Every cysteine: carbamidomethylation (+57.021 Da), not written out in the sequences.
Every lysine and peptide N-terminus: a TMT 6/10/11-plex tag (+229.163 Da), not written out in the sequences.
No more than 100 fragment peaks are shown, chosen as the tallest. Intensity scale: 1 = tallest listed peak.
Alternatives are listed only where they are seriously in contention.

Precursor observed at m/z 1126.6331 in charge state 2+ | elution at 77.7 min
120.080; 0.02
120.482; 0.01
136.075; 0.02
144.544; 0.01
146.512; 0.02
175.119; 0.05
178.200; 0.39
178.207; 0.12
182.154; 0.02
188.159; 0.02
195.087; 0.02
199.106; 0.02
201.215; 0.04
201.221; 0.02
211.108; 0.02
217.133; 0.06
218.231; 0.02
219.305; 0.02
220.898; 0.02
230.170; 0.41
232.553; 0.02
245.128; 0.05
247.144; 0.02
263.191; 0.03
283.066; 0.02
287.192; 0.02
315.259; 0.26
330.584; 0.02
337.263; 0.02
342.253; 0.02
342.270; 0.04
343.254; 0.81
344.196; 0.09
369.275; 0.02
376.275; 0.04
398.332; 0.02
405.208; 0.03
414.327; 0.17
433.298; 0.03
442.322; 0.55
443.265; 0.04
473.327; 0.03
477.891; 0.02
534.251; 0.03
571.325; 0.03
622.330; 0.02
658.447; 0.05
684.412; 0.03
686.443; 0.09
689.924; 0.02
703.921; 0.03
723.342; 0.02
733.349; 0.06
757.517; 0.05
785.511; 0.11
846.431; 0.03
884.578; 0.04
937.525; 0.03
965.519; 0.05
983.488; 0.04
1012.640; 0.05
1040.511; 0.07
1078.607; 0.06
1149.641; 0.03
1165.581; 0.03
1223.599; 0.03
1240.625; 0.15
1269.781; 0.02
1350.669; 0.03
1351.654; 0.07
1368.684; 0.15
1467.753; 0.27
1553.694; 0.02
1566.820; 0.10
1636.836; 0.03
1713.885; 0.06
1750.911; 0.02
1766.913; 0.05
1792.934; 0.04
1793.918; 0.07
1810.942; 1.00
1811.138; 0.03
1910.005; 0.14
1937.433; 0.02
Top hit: LVPFVVQLSGHLAQETER [firm, 99%]
Modified residues: only the fixed ones
Formula: C99[13C]4H167N26[15N]O29
Bond coverage: 14 of 17
From protein: Apolipoprotein A-IV (Apoa4, P06728)
Order taken from the database: L8-S9, A13-Q14, T16-E17
Assignments:
| m/z | ion |
|---|---|
| 120.08 | imm. F |
| 175.12 | y1 |
| 195.09 | internal GH |
| 217.13 | internal PF-CO |
| 230.17 | cleaved tag |
| 245.13 | internal PF |
| 247.14 | internal FV |
| 315.26 | a1 |
| 343.25 | b1 |
| 344.20 | internal VPF |
| 405.21 | y3 |
| 414.33 | a2 |
| 442.32 | b2 |
| 443.27 | internal VPFV |
| 534.25 | y4 |
| 571.33 | internal PFVVQ |
| 658.45 | a4 |
| 684.41 | internal PFVVQL |
| 686.44 | b4 |
| 703.92 | b11(2+) |
| 733.35 | y6 |
| 757.52 | a5 |
| 785.51 | b5 |
| 846.43 | y7 |
| 884.58 | b6 |
| 983.49 | y8 |
| 1012.64 | b7 |
| 1040.51 | y9 |
| 1223.60 | y11-NH3 |
| 1240.63 | y11 |
| 1269.78 | b10 |
| 1350.67 | y12-H2O |
| 1351.65 | y12-NH3 |
| 1368.68 | y12 |
| 1467.75 | y13 |
| 1566.82 | y14 |
| 1713.89 | y15 |
| 1792.93 | y16-H2O |
| 1793.92 | y16-NH3 |
| 1810.94 | y16 |
| 1910.01 | y17 |

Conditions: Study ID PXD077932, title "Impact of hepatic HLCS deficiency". Sample origin: Mus musculus. Recorded for this sample: run type: fraction series; material: liver; genotype: Hlcs floxed; time: 24 h fasted; tmt mix: eGFP-injected control and iCre-injected Hlcs liver knockout; fraction: 24. Cleaved with trypsin. Spectra were recorded on Orbitrap Fusion Lumos using HCD fragmentation.